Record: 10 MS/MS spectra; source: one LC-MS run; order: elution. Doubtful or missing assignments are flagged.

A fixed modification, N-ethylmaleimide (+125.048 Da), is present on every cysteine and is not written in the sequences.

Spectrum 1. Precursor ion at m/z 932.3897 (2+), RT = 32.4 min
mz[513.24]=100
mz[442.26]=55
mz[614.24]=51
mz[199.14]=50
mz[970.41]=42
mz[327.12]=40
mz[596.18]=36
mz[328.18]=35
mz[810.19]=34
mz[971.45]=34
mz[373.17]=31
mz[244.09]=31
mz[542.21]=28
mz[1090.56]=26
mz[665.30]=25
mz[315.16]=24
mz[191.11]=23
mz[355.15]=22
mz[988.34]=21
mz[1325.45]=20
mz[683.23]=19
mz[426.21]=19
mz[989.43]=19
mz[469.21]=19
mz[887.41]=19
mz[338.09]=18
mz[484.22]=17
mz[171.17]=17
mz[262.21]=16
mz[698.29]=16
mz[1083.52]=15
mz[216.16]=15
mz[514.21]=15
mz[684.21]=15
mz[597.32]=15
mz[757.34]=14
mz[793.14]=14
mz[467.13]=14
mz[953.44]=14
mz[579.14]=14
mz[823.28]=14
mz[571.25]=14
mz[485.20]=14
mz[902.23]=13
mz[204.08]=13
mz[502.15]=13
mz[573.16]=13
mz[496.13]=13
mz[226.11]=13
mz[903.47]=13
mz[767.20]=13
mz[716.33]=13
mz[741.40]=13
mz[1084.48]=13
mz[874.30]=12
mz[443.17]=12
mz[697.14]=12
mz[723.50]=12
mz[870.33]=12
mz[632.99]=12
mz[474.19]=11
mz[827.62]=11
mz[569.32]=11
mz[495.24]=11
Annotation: 191.11 (y2+ +GD); 262.21 (y3+ +A); 199.14 (b2+ +(+26.02)-TA); 442.26 (b4+ +EN); 513.24 (b5+ +A); 614.24 (b6+ +T); 887.41 (b9+ +SGE); 988.34 (b10+ +T); 495.24 (b5-H2O+); 496.13 (b5-NH3+); 741.40 (b8-NH3+); 870.33 (b9-NH3+); 970.41 (b10-H2O+); 1083.52 (b11-H2O+); 171.17 (a2+); 443.17 (b4+ iso1); 514.21 (b5+ iso1)
Leading candidate: (+26.02)-TAENATSGETLEENEAGD
Estimated probability: 0.90

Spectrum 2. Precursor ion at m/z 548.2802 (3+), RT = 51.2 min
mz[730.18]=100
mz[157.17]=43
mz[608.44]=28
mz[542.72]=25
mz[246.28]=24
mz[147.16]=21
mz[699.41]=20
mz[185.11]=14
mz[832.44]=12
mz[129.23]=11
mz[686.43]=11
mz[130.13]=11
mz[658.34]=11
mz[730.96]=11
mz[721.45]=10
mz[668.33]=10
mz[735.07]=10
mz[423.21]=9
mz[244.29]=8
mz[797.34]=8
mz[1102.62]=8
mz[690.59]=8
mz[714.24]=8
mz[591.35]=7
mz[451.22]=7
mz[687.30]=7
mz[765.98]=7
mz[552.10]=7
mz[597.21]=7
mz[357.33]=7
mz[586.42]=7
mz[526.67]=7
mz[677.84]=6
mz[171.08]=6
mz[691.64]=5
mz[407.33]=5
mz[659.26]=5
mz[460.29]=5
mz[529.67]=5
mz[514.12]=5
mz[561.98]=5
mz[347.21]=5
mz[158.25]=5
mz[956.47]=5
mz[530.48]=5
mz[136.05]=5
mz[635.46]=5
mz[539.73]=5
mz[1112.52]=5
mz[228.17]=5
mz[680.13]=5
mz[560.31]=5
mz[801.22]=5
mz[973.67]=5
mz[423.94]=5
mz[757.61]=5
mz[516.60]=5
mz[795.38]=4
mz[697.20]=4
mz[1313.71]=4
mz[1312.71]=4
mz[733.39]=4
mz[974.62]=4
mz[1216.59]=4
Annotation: 147.16 (y1+ +K); 246.28 (y2+ +V); 460.29 (y4+ +VD); 597.21 (y5+ +H); 668.33 (y6+ +A); 797.34 (y7+ +E); 171.08 (b1+ +(+42.01)-K); 357.33 (b2+ +W); 586.42 (b4+ +QT); 733.39 (b5+ +M(+15.99)); 699.41 (b11++); 129.23 (y1-H2O+); 228.17 (y2-H2O+); 542.72 (precursor-H2O+++)
Leading candidate: (+42.01)-KWQTM(+15.99)IEAHVDVK
Estimated probability: 0.75
Runners-up: K(+42.01)WQTM(+15.99)IEAHVDVK (0.10); none of these (0.15)
These differ only in where the modification sits.

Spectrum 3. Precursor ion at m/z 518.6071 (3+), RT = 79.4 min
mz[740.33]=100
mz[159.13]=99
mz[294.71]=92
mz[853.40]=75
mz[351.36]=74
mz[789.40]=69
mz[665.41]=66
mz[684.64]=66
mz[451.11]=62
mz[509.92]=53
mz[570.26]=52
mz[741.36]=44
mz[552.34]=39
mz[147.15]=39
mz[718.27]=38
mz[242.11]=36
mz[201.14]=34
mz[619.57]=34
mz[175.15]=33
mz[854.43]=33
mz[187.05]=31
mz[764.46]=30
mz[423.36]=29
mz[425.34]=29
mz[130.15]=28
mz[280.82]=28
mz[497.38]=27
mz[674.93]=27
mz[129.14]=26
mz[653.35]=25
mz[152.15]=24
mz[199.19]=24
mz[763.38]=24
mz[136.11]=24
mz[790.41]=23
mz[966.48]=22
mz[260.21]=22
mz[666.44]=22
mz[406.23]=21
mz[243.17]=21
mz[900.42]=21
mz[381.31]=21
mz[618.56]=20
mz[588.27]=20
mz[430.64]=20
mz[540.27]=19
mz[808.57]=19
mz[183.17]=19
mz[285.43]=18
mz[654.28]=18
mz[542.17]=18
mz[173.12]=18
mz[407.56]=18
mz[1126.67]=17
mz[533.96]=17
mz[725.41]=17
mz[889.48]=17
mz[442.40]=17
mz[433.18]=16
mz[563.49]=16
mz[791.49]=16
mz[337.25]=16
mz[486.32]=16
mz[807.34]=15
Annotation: 175.15 (y1+ +R); 540.27 (y4+ +DSY); 653.35 (y5+ +L); 740.33 (y6+ +S); 853.40 (y7+ +L); 966.48 (y8+ +L); 552.34 (y9++ +H); 588.27 (b5+); 294.71 (b5++); 351.36 (b6++ +L); 407.56 (b7++ +L); 433.18 (b4-H2O+); 570.26 (b5-H2O+); 442.40 (b8-H2O++); 152.15 (a1+); 425.34 (y3+ or y11+++); 451.11 (b4+ or b8++); 136.11 (immonium Y); 741.36 (y6+ iso1); 854.43 (y7+ iso1)
Leading candidate: (+42.01)-HTLGHLLSLDSYR
Estimated probability: 0.75
Runners-up: none of these (0.25)

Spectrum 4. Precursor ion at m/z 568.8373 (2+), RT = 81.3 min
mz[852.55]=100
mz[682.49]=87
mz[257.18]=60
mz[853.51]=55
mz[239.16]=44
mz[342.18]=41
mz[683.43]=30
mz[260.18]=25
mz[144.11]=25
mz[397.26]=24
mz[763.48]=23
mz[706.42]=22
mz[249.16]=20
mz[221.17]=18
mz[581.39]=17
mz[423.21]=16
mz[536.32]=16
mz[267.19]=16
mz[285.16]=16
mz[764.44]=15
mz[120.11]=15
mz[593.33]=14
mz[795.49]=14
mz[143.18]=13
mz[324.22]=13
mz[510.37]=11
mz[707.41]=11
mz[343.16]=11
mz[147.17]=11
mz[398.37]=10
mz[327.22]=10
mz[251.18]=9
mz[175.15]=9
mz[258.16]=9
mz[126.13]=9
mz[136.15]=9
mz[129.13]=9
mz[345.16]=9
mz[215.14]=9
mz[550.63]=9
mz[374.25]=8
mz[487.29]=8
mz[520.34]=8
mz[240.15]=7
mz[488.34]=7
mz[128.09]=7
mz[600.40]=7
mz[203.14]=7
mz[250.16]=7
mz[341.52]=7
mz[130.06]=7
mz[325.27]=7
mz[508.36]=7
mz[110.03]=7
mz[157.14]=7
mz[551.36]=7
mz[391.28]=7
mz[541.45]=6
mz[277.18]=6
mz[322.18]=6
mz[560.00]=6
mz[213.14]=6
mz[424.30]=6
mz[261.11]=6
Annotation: 147.17 (y1+ +K); 260.18 (y2+ +I); 397.26 (y3+ +H); 510.37 (y4+ +L); 581.39 (y5+ +A); 682.49 (y6+ +T); 795.49 (y7+ +I); 852.55 (y8+ +G); 285.16 (b2+ +(+42.01)-EL); 342.18 (b3+ +G); 129.13 (y1-H2O+); 267.19 (b2-H2O+); 324.22 (b3-H2O+); 144.11 (a1+); 257.18 (a2+); 560.00 (precursor-H2O++); 110.03 (immonium H); 683.43 (y6+ iso1); 853.51 (y8+ iso1)
Leading candidate: (+42.01)-ELGITALHIK
Estimated probability: 0.50
Runners-up: none of these (0.50)

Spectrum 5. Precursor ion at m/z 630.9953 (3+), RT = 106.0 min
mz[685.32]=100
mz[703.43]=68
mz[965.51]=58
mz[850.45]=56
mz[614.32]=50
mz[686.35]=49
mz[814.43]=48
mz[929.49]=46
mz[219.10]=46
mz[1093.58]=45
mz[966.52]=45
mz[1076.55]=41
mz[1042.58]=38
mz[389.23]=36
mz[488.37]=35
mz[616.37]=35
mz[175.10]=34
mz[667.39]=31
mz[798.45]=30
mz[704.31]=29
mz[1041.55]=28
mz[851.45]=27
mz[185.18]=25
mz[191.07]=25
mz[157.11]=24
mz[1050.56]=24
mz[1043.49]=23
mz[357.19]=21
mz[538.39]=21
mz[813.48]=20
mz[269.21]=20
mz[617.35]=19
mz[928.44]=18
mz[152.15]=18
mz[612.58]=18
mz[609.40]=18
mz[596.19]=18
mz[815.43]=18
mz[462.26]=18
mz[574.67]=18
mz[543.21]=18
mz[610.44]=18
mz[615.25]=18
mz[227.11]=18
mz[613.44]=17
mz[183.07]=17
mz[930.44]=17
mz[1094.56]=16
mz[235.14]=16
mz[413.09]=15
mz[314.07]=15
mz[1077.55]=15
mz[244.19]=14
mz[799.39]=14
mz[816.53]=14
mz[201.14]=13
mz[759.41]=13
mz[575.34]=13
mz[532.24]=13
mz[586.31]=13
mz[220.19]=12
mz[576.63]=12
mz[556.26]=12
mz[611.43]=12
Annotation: 175.10 (y1+ +R); 389.23 (y3+ +TL); 488.37 (y4+ +V); 616.37 (y5+ +Q); 703.43 (y6+ +S); 850.45 (y7+ +F); 965.51 (y8+ +D); 1093.58 (y9+ +Q); 543.21 (b4+); 614.32 (b5+ +A); 685.32 (b6+ +A); 798.45 (b7+ +L); 1041.55 (b9+ +QD); 157.11 (y1-H2O+); 538.39 (y9-H2O++); 152.15 (a1+); 615.25 (b5+ iso1); 617.35 (y5+ iso1); 686.35 (b6+ iso1); 704.31 (y6+ iso1); 799.39 (b7+ iso1); 851.45 (y7+ iso1); 966.52 (y8+ iso1); 1094.56 (y9+ iso1)
Leading candidate: (+42.01)-HTVYAALQDFSQVTLR
Estimated probability: 0.55
Runners-up: none of these (0.45)

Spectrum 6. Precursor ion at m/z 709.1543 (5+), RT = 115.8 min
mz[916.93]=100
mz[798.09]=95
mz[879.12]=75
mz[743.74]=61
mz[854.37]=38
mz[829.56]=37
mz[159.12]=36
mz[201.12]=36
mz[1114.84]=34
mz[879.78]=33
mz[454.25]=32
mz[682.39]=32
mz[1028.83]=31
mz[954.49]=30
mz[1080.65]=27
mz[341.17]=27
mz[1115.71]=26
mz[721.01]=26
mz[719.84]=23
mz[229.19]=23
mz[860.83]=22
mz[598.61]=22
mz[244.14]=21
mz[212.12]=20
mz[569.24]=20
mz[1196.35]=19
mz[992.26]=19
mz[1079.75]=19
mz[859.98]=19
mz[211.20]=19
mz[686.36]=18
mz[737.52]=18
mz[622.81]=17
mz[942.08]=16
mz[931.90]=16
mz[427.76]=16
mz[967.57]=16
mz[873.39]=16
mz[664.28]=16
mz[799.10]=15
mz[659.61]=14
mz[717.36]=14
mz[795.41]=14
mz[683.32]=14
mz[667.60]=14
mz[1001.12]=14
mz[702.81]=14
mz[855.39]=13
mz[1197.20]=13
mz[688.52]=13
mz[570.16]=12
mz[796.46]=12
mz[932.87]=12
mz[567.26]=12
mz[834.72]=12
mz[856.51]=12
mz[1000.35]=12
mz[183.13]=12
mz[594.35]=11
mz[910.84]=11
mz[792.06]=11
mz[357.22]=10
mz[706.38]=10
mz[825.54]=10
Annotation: 717.36 (y5+); 854.37 (y6+ +H); 427.76 (y6++); 967.57 (y7+ +I); 1080.65 (y8+ +L); 1000.35 (y16++); 1028.83 (y17++ +G); 686.36 (y17+++); 1114.84 (y19++ +AT); 743.74 (y19+++); 1196.35 (y20++ +Y); 798.09 (y20+++); 879.12 (y22+++ +GW); 916.93 (y23+++ +L); 229.19 (b2+ +(+42.01)-VS); 569.24 (b5+ +PNE); 682.39 (b6+ +L); 795.41 (b7+ +I); 244.14 (y2-H2O+); 211.20 (b2-H2O+); 664.28 (b6-H2O+); 201.12 (a2+); 159.12 (immonium W); 683.32 (b6+ iso1); 855.39 (y6+ iso1)
Leading candidate: (+42.01)-VSPNELILGWYATGHDITEHSVLIHEYYSR
Estimated probability: 0.85
Runners-up: none of these (0.15)

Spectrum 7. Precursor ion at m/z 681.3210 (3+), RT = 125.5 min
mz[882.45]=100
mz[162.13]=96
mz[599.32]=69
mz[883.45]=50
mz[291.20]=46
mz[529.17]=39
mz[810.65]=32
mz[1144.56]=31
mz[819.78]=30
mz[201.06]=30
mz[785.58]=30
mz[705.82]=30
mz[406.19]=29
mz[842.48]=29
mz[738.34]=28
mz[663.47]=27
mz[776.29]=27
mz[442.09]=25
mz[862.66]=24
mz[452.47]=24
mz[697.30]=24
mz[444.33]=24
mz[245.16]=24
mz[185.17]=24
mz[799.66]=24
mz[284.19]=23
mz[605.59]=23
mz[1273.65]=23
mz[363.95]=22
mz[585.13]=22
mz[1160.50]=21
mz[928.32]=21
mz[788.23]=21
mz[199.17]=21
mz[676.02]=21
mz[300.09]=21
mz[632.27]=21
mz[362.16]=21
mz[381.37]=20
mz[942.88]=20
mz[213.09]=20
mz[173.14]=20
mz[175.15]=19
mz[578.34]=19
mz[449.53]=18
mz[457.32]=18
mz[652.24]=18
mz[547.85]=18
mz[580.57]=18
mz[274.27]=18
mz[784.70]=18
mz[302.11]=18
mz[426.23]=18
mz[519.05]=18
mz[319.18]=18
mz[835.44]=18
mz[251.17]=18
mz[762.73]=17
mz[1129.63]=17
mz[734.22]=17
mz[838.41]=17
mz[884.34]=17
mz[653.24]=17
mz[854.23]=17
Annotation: 175.15 (y1+ +R); 599.32 (y4+ +FNY); 882.45 (y6+ +PW); 1144.56 (y8+ +FD); 1273.65 (y9+ +E); 705.82 (y10++ +H); 762.73 (y11++ +I); 862.66 (y13++ +SI); 319.18 (b2+ +(+42.01)-FE); 406.19 (b3+ +S); 632.27 (b5+ +II); 1160.50 (b9+); 162.13 (a1+); 291.20 (a2+); 883.45 (y6+ iso1)
Leading candidate: (+42.01)-FESIIHEFDPWFNYR
Estimated probability: 0.80
Runners-up: none of these (0.20)

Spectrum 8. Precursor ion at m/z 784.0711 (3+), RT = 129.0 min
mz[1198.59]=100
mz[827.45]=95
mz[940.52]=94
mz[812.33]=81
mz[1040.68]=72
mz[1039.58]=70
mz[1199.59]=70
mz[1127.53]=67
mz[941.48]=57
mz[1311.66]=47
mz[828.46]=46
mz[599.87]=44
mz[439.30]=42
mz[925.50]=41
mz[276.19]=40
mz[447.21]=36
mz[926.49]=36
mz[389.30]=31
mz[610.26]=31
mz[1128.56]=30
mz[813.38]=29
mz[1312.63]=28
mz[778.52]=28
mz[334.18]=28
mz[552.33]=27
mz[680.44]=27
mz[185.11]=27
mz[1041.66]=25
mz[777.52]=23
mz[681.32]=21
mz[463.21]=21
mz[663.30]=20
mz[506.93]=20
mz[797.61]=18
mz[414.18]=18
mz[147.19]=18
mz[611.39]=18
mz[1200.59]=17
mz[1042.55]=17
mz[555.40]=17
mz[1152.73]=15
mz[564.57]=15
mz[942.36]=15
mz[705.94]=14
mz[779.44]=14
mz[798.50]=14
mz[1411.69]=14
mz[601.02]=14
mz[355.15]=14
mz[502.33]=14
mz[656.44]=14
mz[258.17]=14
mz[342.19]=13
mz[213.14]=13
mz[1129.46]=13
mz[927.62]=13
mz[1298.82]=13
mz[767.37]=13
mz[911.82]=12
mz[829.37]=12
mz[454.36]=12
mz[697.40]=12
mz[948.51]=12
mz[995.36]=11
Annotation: none
Leading candidate: not identified

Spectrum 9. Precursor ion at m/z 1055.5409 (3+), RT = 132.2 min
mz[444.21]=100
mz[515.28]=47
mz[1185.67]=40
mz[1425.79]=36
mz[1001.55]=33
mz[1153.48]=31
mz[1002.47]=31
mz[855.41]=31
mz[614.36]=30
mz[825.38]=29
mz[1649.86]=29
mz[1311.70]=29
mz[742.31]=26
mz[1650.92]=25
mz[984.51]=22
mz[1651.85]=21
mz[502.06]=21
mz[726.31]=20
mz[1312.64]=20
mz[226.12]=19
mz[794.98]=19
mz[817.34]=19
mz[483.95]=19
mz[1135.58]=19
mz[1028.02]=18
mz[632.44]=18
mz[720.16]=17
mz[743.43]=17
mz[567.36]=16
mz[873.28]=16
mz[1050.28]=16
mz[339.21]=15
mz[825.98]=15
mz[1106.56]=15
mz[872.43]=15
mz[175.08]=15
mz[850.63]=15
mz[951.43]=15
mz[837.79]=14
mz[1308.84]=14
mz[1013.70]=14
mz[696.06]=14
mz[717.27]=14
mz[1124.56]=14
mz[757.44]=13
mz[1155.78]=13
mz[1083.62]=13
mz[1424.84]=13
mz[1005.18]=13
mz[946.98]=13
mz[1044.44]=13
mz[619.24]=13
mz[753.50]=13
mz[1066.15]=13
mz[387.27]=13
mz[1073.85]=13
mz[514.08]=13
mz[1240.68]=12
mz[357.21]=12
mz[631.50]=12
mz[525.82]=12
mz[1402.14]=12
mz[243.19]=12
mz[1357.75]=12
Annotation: 175.08 (y1+ +R); 387.27 (y3+ +PD); 444.21 (y4+ +G); 515.28 (y5+ +A); 614.36 (y6+ +V); 742.31 (y7+ +Q); 855.41 (y8+ +L); 1083.62 (y10+ +EV); 1311.70 (y11+ +C); 1424.84 (y12+ +L); 1649.86 (y14+ +PQ); 825.38 (y14++); 872.43 (b8+); 1001.55 (b9+ +E); 1185.67 (b11+ +IA); 726.31 (b7-H2O+); 984.51 (b9-NH3+); 1357.75 (a13+); 1312.64 (y11+ iso1); 1650.92 (y14+ iso1)
Leading candidate: M(+15.99)ALDALLQEIALSEPQLCEVLQVAGPDR at M+1
Estimated probability: 0.99

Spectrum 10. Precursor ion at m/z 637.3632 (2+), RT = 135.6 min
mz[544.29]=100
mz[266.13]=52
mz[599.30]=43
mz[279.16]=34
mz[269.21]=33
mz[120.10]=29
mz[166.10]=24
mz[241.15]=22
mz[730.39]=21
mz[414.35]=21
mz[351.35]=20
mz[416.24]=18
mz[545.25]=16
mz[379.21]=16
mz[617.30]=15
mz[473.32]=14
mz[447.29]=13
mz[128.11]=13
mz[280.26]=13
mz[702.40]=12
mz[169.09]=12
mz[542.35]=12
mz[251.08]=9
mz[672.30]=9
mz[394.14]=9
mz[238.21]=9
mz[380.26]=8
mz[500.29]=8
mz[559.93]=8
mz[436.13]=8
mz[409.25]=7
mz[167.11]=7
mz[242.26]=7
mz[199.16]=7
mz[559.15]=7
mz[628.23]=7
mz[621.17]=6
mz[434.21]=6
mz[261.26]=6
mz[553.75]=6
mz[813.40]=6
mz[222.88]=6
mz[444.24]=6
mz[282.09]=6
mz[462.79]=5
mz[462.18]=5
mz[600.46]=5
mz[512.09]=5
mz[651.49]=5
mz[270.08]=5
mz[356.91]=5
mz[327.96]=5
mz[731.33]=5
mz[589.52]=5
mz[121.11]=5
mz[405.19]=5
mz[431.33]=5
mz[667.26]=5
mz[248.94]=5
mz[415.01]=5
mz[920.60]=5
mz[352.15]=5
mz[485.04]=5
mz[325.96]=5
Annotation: 166.10 (y1+ +F); 279.16 (y2+ +L); 447.29 (y4+ +PA); 544.29 (y5+ +P); 269.21 (b2+ +(+42.01)-LL); 416.24 (b3+ +F); 473.32 (b4+ +G); 617.30 (b6+ +SG); 730.39 (b7+ +L); 251.08 (b2-H2O+); 542.35 (b5-H2O+); 599.30 (b6-H2O+); 128.11 (a1+); 241.15 (a2+); 702.40 (a7+); 120.10 (immonium F); 545.25 (y5+ iso1); 600.46 (b6-H2O+ iso1); 731.33 (b7+ iso1)
Leading candidate: (+42.01)-LLFGSGLPPALF
Estimated probability: 0.85
Runners-up: none of these (0.15)

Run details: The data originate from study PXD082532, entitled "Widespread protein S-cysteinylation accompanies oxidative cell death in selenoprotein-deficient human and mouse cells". Species in the dataset: Homo sapiens and Mus musculus. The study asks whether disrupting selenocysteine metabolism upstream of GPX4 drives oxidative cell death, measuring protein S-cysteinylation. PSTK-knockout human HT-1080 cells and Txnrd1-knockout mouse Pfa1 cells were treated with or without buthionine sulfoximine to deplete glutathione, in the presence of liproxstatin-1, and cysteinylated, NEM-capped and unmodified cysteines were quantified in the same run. In situ TCA precipitation, lysis with NEM thiol blocking, acetone re-precipitation, in-gel trypsin digestion; C18 nanoLC 130-min gradient, Orbitrap Fusion Lumos with FAIMS (-40/-55/-70 V), DDA with HCD and ion-trap MS2. Sample details: extract: in-gel tryptic digest. Peptides were produced with trypsin as the protease. Acquisition: HCD on Orbitrap Fusion Lumos. Low-resolution MS/MS; allow 0.5 m/z on fragment masses.